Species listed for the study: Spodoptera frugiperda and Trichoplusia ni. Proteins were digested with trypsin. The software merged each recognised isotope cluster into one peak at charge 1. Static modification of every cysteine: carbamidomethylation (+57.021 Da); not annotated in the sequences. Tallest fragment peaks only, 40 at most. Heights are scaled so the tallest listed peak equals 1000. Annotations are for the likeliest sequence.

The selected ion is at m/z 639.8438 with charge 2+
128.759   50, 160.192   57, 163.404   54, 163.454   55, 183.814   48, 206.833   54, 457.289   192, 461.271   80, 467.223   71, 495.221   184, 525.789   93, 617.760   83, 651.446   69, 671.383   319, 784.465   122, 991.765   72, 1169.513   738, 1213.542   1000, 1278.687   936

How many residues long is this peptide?
Residues: 11.

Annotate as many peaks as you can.
457.29 [y4], 671.38 [y6], 784.47 [y7], 461.27 [y8 2+], 525.79 [y9 2+], 495.22 [b4], 467.22 [a4], 1278.69 [precursor]

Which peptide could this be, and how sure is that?
VEEHIVDGKPR
ID confidence: 99%

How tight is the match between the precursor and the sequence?
Error +0.2 ppm vs. calculated m/z 639.8437.

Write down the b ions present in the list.
b4.

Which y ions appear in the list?
y4, y6, y7, y8 and y9.

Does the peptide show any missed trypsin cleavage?
Zero missed sites.